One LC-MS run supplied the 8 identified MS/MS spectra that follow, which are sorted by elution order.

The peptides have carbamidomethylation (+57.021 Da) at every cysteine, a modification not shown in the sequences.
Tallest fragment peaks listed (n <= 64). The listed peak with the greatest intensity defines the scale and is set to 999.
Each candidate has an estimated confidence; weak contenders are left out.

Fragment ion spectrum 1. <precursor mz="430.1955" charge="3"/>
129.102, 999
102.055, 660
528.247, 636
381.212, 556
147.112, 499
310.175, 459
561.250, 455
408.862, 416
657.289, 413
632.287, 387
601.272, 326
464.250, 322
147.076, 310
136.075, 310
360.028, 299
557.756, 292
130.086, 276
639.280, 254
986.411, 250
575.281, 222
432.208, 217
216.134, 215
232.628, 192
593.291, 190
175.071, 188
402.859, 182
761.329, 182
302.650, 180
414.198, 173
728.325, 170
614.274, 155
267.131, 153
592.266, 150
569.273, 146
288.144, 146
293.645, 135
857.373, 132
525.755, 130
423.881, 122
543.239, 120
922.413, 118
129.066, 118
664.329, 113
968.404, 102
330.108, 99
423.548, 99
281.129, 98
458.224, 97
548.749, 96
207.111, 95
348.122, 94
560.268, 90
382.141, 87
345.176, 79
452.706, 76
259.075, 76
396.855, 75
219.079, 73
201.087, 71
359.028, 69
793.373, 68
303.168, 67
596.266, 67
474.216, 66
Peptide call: SSKEEAEM(ox)AYK
Match confidence: almost certain, 99%
Not ruled out: n/a
Intensity explained: 83%
Cleavages seen: 10 of 10
Peak assignments: 147.112 = y1, 310.175 = y2, 381.212 = y3, 528.247 = y4, 657.289 = y5, 728.325 = y6, 857.373 = y7, 986.411 = y8, 557.756 = y9 2+, 601.272 = y10 2+, 175.071 = b2, 303.168 = b3, 432.208 = b4, 561.250 = b5, 281.129 = b5 2+, 632.287 = b6, 761.329 = b7, 129.102 = y1-H2O, 130.086 = y1-NH3, 464.250 = y4-CH4SO, 593.291 = y5-CH4SO, 639.280 = y5-H2O, 664.329 = y6-CH4SO, 793.373 = y7-CH4SO, 922.413 = y8-CH4SO, 968.404 = y8-H2O, 525.755 = y9-CH4SO 2+, 548.749 = y9-H2O 2+, 569.273 = y10-CH4SO 2+, 592.266 = y10-H2O 2+, 414.198 = b4-H2O, 543.239 = b5-H2O, 614.274 = b6-H2O, 147.076 = a2, 408.862 = p-CH4SO 3+, 201.087 = internal-EA, 216.134 = internal-SK, 219.079 = internal-M(ox)A, 330.108 = internal-AEM(ox)-H2O, 345.176 = internal-SKE, 348.122 = internal-AEM(ox), 382.141 = internal-M(ox)AY, 458.224 = internal-KEEA, 474.216 = internal-SKEE, 102.055 = immonium E, 136.075 = immonium Y

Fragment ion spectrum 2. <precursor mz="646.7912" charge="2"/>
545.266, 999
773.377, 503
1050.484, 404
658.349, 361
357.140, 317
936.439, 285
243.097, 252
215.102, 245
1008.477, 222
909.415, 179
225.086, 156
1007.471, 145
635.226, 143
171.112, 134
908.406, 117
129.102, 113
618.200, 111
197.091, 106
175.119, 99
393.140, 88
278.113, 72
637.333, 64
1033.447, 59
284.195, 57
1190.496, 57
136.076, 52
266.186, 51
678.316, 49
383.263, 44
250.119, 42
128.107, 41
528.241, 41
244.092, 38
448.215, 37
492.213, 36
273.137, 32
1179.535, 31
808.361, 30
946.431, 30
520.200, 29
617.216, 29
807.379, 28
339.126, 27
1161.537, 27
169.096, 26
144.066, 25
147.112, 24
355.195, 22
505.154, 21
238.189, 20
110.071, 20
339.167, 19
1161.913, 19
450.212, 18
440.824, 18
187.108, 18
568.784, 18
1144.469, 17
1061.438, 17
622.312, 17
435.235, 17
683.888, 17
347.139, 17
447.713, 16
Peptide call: (ac)-AENYDIPSADR
Match confidence: almost certain, 99%
Not ruled out: n/a
Intensity explained: 70%
Cleavages seen: 8 of 10
Peak assignments: 175.119 = y1, 448.215 = y4, 545.266 = y5, 273.137 = y5 2+, 658.349 = y6, 773.377 = y7, 936.439 = y8, 1050.484 = y9, 1179.535 = y10, 243.097 = b2, 357.140 = b3, 520.200 = b4, 635.226 = b5, 528.241 = y5-NH3, 1033.447 = y9-NH3, 225.086 = b2-H2O, 339.126 = b3-H2O, 617.216 = b5-H2O, 618.200 = b5-NH3, 215.102 = a2, 244.092 = internal-EN, 250.119 = internal-NY-CO, 278.113 = internal-NY, 393.140 = internal-NYD, 136.076 = immonium Y

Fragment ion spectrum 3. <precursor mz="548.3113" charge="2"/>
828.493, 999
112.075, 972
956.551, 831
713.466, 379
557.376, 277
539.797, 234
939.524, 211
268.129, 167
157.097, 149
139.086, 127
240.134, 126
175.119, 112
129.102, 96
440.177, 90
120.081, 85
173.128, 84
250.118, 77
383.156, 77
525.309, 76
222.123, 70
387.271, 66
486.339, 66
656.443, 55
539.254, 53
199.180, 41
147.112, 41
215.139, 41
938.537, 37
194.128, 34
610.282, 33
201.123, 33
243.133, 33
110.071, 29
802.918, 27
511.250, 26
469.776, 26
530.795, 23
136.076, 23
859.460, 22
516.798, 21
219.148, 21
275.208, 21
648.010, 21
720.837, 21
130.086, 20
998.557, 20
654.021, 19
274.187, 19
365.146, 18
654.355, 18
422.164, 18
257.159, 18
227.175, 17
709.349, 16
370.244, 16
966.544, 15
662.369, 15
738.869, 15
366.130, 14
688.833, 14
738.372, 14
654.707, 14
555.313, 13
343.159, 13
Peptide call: (ac)-PQDGVAVLVR
Match confidence: almost certain, 99%
Not ruled out: n/a
Intensity explained: 82%
Cleavages seen: 9 of 9
Peak assignments: 175.119 = y1, 274.187 = y2, 387.271 = y3, 486.339 = y4, 557.376 = y5, 656.443 = y6, 713.466 = y7, 828.493 = y8, 956.551 = y9, 268.129 = b2, 383.156 = b3, 440.177 = b4, 610.282 = b6, 709.349 = b7, 257.159 = y2-NH3, 370.244 = y3-NH3, 938.537 = y9-H2O, 939.524 = y9-NH3, 469.776 = y9-H2O 2+, 250.118 = b2-H2O, 365.146 = b3-H2O, 366.130 = b3-NH3, 422.164 = b4-H2O, 112.075 = a1, 240.134 = a2, 539.797 = p-NH3 2+, 129.102 = internal-GV-CO, 157.097 = internal-GV, 343.159 = internal-DGVA

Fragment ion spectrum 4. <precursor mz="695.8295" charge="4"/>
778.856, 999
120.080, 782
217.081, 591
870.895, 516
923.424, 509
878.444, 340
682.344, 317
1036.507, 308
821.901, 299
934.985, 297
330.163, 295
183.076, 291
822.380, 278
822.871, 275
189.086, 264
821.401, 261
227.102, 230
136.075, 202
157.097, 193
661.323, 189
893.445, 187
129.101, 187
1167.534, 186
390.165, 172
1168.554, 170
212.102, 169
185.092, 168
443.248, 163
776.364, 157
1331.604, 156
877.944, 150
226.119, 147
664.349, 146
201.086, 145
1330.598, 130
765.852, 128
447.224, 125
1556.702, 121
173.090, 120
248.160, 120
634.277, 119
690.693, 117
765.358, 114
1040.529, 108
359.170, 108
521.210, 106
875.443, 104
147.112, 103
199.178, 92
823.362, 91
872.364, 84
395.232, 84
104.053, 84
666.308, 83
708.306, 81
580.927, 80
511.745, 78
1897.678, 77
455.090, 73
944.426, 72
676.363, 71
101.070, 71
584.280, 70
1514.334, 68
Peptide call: (ac)-ASQKPQPNFPSPEYMIFDHEFTK
Match confidence: almost certain, 99%
Not ruled out: n/a
Intensity explained: 64%
Cleavages seen: 15 of 22
Peak assignments: 147.112 = y1, 248.160 = y2, 395.232 = y3, 661.323 = y5, 776.364 = y6, 923.424 = y7, 1036.507 = y8, 1167.534 = y9, 584.280 = y9 2+, 1330.598 = y10, 1556.702 = y12, 778.856 = y12 2+, 822.380 = y13 2+, 870.895 = y14 2+, 580.927 = y14 3+, 944.426 = y15 2+, 201.086 = b2, 682.344 = b6, 893.445 = b8, 447.224 = b8 2+, 1040.529 = b9, 129.101 = y1-H2O, 183.076 = b2-H2O, 664.349 = b6-H2O, 875.443 = b8-H2O, 173.090 = a2, 157.097 = internal-PS-CO, 185.092 = internal-PS, 212.102 = internal-PN, 226.119 = internal-PQ, 227.102 = internal-PE, 359.170 = internal-PNF, 390.165 = internal-PEY, 101.070 = immonium Q, 104.053 = immonium M, 120.080 = immonium F, 136.075 = immonium Y, 1331.604 = y10 isotope

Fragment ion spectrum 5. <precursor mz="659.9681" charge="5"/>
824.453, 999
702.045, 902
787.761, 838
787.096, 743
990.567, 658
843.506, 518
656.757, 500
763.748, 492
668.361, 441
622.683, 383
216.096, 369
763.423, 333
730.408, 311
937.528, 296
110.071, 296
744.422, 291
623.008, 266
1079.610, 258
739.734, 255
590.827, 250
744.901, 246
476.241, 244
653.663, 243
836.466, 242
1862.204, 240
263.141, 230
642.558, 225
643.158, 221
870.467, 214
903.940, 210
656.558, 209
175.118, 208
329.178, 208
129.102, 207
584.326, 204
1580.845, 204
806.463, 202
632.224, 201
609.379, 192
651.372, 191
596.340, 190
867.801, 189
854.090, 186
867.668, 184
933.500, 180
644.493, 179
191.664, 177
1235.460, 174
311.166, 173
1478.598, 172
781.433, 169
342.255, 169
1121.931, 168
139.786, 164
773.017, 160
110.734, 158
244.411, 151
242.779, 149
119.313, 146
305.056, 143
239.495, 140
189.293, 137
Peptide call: KPLQEVEIAAITHGALHGLAYLHSHALIHR
Match confidence: highly likely, 90%
Not ruled out: n/a
Intensity explained: 45%
Cleavages seen: 13 of 29
Peak assignments: 175.118 = y1, 609.379 = y5, 668.361 = y18 3+, 702.045 = y19 3+, 739.734 = y20 3+, 763.423 = y21 3+, 787.096 = y22 3+, 867.801 = y24 3+, 596.340 = b5, 824.453 = b7, 937.528 = b8, 1079.610 = b10, 744.422 = b14 2+, 836.466 = b16 2+, 933.500 = b18 2+, 622.683 = b18 3+, 990.567 = b9-H2O, 656.558 = p-NH3 5+, 110.071 = immonium H, 656.757 = p-NH3 5+ isotope

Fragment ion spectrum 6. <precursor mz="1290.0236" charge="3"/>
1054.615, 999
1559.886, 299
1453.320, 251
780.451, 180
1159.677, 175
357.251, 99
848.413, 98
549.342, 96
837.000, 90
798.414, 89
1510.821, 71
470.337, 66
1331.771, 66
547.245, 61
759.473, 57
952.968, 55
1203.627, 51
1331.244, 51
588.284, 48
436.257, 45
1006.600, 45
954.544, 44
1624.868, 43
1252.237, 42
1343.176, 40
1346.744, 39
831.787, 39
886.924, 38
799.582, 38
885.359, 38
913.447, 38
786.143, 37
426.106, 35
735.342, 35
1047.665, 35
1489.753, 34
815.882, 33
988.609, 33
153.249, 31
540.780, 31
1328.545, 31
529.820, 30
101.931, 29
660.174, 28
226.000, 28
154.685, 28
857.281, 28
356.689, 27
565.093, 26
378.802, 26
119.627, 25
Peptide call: (ac)-LSSSFGNLDPFGTGQPLPPLQIPQQTAQHSIVLPLK
Match confidence: highly likely, 90%
Not ruled out: n/a
Intensity explained: 65%
Cleavages seen: 11 of 35
Peak assignments: 357.251 = y3, 470.337 = y4, 1559.886 = y14, 780.451 = y14 2+, 837.000 = y15 2+, 1054.615 = y19 2+, 1159.677 = y21 2+, 1252.237 = y23 2+, 1331.244 = y25 2+, 1453.320 = y27 2+, 1510.821 = y28 2+, 735.342 = b7, 848.413 = b8, 436.257 = internal-QPLP, 549.342 = internal-PPLQI

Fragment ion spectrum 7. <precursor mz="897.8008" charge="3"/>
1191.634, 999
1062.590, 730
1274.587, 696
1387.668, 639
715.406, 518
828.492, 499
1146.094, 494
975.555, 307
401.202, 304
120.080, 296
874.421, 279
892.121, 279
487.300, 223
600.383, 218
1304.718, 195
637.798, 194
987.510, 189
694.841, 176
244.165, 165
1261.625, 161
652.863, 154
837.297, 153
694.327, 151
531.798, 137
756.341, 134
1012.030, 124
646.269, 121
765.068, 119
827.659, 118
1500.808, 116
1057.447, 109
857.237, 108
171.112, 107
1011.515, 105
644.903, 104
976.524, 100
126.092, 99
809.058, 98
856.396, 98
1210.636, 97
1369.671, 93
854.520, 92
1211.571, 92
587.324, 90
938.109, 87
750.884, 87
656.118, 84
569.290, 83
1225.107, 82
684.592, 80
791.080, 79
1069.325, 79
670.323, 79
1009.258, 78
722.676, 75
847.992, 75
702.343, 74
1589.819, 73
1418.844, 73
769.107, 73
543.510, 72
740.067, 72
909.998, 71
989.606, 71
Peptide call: (ac)-KTEPATGFIDGDLIESFLDISRPK
Match confidence: almost certain, 99%
Not ruled out: n/a
Intensity explained: 67%
Cleavages seen: 15 of 23
Peak assignments: 244.165 = y2, 487.300 = y4, 600.383 = y5, 715.406 = y6, 828.492 = y7, 975.555 = y8, 1062.590 = y9, 531.798 = y9 2+, 1191.634 = y10, 1304.718 = y11, 652.863 = y11 2+, 1146.094 = y21 2+, 171.112 = b1, 401.202 = b3, 569.290 = b5, 874.421 = b8, 987.510 = b9, 1274.587 = b12, 637.798 = b12 2+, 1387.668 = b13, 750.884 = b14 2+, 1369.671 = b13-H2O, 892.121 = p-NH3 3+, 120.080 = immonium F

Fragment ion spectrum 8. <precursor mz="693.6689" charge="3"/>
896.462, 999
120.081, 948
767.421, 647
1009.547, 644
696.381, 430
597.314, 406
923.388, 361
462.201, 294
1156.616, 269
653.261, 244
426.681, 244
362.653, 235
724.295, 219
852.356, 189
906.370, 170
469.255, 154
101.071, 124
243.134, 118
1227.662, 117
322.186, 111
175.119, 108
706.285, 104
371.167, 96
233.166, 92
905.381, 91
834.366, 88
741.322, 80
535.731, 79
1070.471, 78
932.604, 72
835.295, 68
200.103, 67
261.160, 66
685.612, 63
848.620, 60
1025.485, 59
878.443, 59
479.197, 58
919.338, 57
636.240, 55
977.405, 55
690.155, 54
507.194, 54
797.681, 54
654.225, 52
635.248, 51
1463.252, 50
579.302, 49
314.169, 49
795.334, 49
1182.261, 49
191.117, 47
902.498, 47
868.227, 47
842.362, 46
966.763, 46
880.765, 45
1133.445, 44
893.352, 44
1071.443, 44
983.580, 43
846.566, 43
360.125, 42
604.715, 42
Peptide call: QM(ox)TFEAQAFLEAVQFFR
Match confidence: almost certain, 99%
Not ruled out: n/a
Intensity explained: 74%
Cleavages seen: 12 of 16
Peak assignments: 175.119 = y1, 322.186 = y2, 469.255 = y3, 597.314 = y4, 696.381 = y5, 767.421 = y6, 896.462 = y7, 1009.547 = y8, 1156.616 = y9, 1227.662 = y10, 653.261 = b5, 724.295 = b6, 852.356 = b7, 923.388 = b8, 1070.471 = b9, 579.302 = y4-H2O, 878.443 = y7-H2O, 360.125 = b3-NH3, 507.194 = b4-NH3, 635.248 = b5-H2O, 636.240 = b5-NH3, 706.285 = b6-H2O, 905.381 = b8-H2O, 906.370 = b8-NH3, 101.071 = a1, 200.103 = internal-AQ, 233.166 = internal-FL-CO, 243.134 = internal-LE, 261.160 = internal-FL, 314.169 = internal-LEA, 120.081 = immonium F

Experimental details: Sample organism: Homo sapiens. The digestion used trypsin. Ion dissociation was performed by HCD.